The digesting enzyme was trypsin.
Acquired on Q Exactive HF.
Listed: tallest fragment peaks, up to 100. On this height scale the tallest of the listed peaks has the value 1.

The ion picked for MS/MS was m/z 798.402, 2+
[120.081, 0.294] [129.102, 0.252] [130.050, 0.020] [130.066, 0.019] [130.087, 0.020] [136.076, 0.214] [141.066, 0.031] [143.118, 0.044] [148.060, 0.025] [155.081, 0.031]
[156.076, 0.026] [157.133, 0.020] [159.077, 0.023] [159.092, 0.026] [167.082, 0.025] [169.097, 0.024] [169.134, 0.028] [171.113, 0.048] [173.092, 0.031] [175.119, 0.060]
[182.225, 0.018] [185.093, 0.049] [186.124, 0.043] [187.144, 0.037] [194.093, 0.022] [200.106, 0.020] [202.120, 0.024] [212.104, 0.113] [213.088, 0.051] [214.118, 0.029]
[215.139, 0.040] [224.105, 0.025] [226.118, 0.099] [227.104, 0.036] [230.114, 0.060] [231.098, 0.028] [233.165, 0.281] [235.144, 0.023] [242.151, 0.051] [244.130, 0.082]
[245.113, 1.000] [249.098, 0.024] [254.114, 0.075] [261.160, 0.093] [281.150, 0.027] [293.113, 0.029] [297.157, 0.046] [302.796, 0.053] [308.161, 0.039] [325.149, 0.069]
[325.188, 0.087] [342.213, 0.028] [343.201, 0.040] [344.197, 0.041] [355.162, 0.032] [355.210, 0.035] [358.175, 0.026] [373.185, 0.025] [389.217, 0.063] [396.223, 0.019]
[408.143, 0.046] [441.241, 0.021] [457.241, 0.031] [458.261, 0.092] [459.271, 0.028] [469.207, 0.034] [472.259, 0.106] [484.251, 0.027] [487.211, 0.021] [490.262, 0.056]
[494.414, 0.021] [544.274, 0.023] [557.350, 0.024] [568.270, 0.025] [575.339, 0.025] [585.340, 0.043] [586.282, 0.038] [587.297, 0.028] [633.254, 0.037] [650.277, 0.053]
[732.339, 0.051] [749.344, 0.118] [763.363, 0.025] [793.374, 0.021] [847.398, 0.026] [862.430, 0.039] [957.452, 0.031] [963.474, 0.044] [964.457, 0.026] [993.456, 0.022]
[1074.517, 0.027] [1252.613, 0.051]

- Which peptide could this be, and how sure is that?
  - FIQTLYEDKNVPE (prob. 0.99)

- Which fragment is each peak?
  * 245.113 = y2+
* 120.081 = imm(F)
* 233.165 = a2+
* 136.076 = imm(Y)
* 212.104 = internal QT-H2O
* 472.259 = b4-H2O+
* 261.160 = b2+
* 244.130 = internal DK
* 389.217 = b3+
* 230.114 = internal QT
* 490.262 = b4+
* 242.151 = internal IQ
* 1252.613 = b10+
* 186.124 = internal NV-CO
* 585.340 = b5-H2O+
* 215.139 = internal TL
* 187.144 = internal TL-CO
* 227.104 = y2-H2O+
* 457.241 = internal DKNV
* 214.118 = internal NV
* 293.113 = internal YE
* 342.213 = internal KNV
* 148.060 = y1+
* 202.120 = internal QT-CO
* 993.456 = y8+
* 487.211 = internal EDKN
* 130.050 = y1-H2O+